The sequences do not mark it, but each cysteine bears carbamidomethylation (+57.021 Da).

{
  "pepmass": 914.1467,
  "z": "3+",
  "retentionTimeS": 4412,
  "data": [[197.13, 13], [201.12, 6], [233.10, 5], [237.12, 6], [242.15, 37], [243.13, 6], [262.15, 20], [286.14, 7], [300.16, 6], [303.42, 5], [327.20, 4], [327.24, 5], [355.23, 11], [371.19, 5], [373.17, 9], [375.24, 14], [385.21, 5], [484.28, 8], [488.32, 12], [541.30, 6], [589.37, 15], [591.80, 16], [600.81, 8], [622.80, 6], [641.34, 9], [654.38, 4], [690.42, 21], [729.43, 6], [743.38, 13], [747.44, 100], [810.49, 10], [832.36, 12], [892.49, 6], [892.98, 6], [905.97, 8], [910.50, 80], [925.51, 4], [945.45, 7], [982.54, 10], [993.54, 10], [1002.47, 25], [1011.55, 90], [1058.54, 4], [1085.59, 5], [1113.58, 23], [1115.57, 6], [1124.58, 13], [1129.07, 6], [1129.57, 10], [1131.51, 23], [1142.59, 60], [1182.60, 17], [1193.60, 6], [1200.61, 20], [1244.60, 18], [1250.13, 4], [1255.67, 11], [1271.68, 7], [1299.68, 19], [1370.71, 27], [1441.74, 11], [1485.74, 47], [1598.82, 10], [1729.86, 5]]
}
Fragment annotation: 201.12 LS internal, 233.10 MT internal, 242.15 b3+, 243.13 LE internal, 262.15 y2+, 286.14 VAD internal, 300.16 LEG internal, 327.24 a4+, 355.23 b4+, 373.17 SVAD internal, 375.24 y3+, 484.28 b5+, 488.32 y4+, 541.30 b6+, 589.37 y5+, 591.80 b12-H2O++, 600.81 b12++, 641.34 b13-H2O++, 654.38 b7+, 690.42 y6+, 729.43 y7-H2O+, 743.38 b15++, 747.44 y7+, 810.49 b8+, 892.49 y8-H2O+, 910.50 y8+, 925.51 b9+, 982.54 b10+, 993.54 y9-H2O+, 1011.55 y9+, 1085.59 a11+, 1113.58 b11+, 1124.58 y10-H2O+, 1129.07 y21++, 1129.57 y21++ 13C, 1142.59 y10+, 1182.60 b12-H2O+, 1193.60 y22++, 1200.61 b12+, 1250.13 y23++, 1255.67 y11+, 1271.68 a13+, 1299.68 b13+, 1370.71 b14+, 1441.74 y13+, 1485.74 b15+, 1598.82 b16+, 1729.86 b17+
Candidate peptides: {"AAVLEGIRDGMSVADLMTYGTTLLSR": "near certain, 99%"}
Error: +9.0 ppm; Protein match: Urease subunit gamma (ureA, A0A0S4KYC4); Position in protein: 41-66; Precursor neutral mass: 2739.418 Da; Stretches of unproven order: A1-V3, S25-R26

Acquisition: Origin (species): Candidatus Nitrospira inopinata. Proteomics of the comammox bacterium Nitrospira inopinata grown on guanidine or ammonium as sole substrate. The design compares protein expression between the two substrate treatments, with replicate cultures. Digestion of the proteins employed trypsin. The measurements used Q Exactive HF as the mass spectrometer and HCD for fragmentation.